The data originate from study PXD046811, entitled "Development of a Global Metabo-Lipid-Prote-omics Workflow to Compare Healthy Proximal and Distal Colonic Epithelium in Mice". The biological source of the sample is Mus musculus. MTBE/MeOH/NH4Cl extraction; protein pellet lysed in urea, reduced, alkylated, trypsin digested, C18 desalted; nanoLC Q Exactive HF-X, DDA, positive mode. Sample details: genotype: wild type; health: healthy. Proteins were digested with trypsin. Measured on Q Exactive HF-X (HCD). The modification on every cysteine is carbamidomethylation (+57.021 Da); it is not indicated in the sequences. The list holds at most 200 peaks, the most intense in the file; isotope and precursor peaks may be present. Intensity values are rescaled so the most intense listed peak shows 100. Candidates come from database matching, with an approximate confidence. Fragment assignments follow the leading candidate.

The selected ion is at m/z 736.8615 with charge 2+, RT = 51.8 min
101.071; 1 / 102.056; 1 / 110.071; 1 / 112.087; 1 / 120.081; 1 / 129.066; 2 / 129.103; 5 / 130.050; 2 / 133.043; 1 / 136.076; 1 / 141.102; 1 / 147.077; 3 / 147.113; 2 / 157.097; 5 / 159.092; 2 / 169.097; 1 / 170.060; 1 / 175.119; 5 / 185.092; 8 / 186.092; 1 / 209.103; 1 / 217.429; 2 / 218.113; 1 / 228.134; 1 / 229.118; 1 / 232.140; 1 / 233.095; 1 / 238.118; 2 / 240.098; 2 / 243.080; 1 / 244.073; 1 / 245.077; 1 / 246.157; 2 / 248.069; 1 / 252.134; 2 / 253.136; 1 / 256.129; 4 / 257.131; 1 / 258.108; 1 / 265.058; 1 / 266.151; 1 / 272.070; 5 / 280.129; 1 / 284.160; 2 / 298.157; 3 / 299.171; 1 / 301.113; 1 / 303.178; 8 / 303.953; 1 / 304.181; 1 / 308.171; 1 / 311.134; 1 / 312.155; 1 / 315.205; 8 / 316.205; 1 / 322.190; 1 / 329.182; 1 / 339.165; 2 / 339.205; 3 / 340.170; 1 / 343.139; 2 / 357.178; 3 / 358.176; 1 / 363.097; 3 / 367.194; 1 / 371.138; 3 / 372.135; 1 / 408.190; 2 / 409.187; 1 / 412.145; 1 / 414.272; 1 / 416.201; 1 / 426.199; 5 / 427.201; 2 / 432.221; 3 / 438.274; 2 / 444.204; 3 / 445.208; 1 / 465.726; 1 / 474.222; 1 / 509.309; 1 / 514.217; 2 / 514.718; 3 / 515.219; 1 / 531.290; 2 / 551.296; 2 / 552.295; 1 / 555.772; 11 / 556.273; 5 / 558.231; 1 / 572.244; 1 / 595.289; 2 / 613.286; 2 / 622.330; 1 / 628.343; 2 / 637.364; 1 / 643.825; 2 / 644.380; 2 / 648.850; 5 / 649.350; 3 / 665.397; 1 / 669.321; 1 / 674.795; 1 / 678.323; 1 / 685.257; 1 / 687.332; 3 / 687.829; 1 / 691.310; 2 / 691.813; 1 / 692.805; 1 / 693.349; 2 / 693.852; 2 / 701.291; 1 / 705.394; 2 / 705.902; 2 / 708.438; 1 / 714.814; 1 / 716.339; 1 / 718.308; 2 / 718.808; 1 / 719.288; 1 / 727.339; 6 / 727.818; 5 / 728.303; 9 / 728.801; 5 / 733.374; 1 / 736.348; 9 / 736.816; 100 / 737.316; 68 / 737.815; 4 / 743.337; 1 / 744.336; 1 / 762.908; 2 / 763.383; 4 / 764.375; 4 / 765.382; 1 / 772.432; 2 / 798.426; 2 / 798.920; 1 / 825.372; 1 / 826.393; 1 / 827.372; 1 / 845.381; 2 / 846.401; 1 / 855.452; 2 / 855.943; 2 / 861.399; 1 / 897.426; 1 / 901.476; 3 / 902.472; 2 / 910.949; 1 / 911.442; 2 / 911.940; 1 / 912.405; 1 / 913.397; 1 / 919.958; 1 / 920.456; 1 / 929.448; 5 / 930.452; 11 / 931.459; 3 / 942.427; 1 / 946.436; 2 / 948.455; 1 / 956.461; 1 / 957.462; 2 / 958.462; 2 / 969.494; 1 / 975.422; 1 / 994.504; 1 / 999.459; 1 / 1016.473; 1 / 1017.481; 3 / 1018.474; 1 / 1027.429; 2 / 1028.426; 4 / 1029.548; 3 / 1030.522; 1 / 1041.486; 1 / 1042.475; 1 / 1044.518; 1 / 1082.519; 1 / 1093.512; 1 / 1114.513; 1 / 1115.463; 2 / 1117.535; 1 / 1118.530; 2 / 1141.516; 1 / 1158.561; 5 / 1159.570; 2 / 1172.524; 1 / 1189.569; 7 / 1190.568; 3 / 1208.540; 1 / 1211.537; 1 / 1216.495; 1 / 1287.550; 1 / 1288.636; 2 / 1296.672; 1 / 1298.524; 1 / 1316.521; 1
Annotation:
m/z 175.119: y1 +R
m/z 232.140: y2 +G
m/z 303.178: y3 +A
m/z 432.221: y4 +E
m/z 531.290: y5 +V
m/z 644.380: y6 +L
m/z 772.432: y7 +Q
m/z 901.476: y8 +E
m/z 1189.569: y10 +CQ
m/z 595.289: y10^2+
m/z 1288.636: y11 +V
m/z 693.349: y12^2+ +P
m/z 185.092: b2 +SP
m/z 284.160: b3 +V
m/z 701.291: b6 +CQE
m/z 942.427: b8 +QL
m/z 266.151: b3-H2O
m/z 157.097: a2
m/z 240.098: internal EAG-H2O
m/z 258.108: internal EAG
m/z 357.178: internal VEAG
m/z 101.071: imm. Q
m/z 102.056: imm. E
m/z 112.087: imm. R-NH3
m/z 133.043: imm. C(cam)
m/z 304.181: y3 isotope
m/z 693.852: y12^2+ isotope
m/z 902.472: y8 isotope
m/z 1190.568: y10 isotope
Best match: SPVCQEQLVEAGR
Confidence: 99%
Theoretical neutral mass: 1471.7089 Da | Intensity explained: 13% | Bond coverage: 11 of 12 | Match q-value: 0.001 | Protein: Talin-1 (Tln1, P26039) | Measured neutral mass: 1471.708 Da